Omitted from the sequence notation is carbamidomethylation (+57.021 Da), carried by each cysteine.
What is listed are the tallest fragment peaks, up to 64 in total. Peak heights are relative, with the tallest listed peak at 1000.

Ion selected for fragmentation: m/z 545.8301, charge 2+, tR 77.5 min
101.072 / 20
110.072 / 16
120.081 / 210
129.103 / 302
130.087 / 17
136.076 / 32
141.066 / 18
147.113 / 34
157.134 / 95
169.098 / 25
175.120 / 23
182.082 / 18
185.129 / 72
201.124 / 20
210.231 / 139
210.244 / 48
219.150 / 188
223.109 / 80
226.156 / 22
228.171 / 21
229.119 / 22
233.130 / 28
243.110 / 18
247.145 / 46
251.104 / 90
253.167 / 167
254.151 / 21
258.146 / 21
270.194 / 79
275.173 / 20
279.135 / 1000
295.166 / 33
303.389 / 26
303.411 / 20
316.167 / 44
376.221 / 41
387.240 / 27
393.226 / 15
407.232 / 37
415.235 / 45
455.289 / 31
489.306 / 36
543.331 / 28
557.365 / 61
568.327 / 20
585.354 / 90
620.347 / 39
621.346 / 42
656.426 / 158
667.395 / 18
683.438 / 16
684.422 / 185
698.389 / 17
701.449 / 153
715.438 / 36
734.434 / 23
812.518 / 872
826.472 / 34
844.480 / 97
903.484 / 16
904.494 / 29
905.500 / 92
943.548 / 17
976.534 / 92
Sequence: LRPAFVKPY (confidence 90%)
Modified residues: none
Formula: C54H83N13O11
Intensity explained: 62%
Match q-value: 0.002
Source protein: acetyl-CoA C-acyltransferase (Mtpbeta, Q9W1H8)
Protein positions: 283-291
Taxon: Drosophila melanogaster
Observed mass: 1089.646 Da
Annotated peaks: 279.135 -> y2, 812.518 -> b7, 120.081 -> immonium F, 219.150 -> int. FV-CO, 684.422 -> b6, 253.167 -> b2-NH3, 656.426 -> a6, 585.354 -> b5, 270.194 -> b2, 247.145 -> int. FV, 415.235 -> int. PAFV, 316.167 -> int. PAF, 407.232 -> y3, 136.076 -> immonium Y, 455.289 -> b8++, 543.331 -> int. PAFVK, 169.098 -> int. PA, 226.156 -> int. KP, 228.171 -> int. VK, 568.327 -> b5-NH3, 667.395 -> b6-NH3, 182.082 -> y1

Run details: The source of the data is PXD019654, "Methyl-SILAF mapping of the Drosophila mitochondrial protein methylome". This one is from Drosophila melanogaster. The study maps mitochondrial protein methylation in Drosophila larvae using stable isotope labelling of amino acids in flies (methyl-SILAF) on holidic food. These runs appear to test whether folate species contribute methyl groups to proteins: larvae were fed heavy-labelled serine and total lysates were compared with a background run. Digestion enzyme: trypsin. Fragmentation used: HCD.